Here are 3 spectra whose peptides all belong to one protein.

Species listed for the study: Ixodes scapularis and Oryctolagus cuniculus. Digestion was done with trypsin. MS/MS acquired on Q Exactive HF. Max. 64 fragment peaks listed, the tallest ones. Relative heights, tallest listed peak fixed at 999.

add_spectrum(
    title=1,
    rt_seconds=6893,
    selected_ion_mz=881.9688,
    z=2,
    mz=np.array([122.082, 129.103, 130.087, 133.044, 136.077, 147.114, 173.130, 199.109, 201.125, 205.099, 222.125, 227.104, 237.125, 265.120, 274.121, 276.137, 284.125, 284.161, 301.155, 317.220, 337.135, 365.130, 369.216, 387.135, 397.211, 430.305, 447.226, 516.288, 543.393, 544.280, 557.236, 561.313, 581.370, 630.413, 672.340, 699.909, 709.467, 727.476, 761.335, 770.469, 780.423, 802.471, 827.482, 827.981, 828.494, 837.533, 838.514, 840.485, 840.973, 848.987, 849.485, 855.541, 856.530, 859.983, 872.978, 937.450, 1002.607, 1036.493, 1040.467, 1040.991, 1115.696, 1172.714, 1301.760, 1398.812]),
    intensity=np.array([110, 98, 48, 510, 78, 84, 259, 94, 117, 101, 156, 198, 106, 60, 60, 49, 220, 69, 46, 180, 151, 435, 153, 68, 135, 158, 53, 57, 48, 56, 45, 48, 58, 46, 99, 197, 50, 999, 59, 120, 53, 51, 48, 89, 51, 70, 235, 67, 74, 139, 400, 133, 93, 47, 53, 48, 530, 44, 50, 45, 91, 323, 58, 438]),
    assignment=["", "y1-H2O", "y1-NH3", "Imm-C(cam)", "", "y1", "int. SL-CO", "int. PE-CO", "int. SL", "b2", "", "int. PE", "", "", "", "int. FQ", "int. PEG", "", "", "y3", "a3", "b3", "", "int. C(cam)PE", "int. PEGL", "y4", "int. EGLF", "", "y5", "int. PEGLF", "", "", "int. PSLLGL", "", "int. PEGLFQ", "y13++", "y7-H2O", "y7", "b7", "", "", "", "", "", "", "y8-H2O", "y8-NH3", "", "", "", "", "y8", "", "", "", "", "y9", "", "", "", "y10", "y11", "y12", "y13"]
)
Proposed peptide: FGC(cam)PEGLFQPSLLGLK
How sure: 0.99

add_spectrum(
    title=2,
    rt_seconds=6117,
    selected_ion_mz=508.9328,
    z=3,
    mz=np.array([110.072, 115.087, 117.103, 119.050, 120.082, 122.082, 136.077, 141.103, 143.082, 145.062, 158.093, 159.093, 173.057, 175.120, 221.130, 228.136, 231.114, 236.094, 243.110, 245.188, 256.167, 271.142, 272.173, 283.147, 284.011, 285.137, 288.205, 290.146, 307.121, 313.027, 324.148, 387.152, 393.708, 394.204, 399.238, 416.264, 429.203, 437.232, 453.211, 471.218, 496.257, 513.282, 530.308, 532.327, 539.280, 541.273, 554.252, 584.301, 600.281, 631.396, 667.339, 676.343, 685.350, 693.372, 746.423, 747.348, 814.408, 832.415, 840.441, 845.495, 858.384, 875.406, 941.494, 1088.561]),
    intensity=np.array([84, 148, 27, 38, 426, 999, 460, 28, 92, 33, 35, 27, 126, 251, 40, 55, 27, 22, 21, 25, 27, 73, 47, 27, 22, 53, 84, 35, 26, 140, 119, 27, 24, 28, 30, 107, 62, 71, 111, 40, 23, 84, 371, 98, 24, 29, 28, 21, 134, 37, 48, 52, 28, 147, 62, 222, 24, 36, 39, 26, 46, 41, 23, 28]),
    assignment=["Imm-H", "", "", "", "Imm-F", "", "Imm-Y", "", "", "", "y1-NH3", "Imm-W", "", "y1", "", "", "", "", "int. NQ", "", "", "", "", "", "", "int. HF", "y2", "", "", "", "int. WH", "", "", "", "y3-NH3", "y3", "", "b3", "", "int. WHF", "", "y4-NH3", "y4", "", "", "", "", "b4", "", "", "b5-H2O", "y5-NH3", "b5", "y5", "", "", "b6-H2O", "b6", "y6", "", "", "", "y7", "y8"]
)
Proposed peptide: IWHFTFYNQLR
How sure: 0.99

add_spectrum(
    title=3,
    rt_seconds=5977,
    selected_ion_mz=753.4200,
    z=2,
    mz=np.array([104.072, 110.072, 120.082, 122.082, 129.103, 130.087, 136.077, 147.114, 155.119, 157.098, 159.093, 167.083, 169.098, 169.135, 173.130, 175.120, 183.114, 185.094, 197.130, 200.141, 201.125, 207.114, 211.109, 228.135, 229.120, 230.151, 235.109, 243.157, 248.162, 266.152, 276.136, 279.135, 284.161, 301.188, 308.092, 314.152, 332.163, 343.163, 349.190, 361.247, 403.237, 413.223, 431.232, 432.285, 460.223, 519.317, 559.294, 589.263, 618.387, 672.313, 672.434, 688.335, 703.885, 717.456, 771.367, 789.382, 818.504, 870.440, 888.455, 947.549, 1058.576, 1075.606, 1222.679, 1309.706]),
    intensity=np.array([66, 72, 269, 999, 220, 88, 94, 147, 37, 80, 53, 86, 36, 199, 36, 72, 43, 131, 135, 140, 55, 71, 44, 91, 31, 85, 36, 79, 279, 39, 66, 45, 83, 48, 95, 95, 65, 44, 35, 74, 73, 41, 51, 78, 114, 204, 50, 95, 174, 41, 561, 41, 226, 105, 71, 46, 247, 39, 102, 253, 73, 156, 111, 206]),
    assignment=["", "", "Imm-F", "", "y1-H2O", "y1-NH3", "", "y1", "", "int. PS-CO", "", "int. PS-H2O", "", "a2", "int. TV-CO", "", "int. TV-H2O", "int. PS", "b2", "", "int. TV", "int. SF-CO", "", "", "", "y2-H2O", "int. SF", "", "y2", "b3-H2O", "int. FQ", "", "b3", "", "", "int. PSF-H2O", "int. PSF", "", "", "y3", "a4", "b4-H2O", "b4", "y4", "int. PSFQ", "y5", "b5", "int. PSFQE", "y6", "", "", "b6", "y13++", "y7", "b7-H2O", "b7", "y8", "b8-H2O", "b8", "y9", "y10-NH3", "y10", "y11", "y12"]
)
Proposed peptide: VPSFQETVVSAITK
How sure: 0.99

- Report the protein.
  Actin, putative (8023502, B7P258, Ixodes scapularis).

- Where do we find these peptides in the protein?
  IWHFTFYNQLR (81-91), FGCPEGLFQPSLLGLK (249-264), VPSFQETVVSAITK (265-278).

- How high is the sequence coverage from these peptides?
  41/374 residues (11%).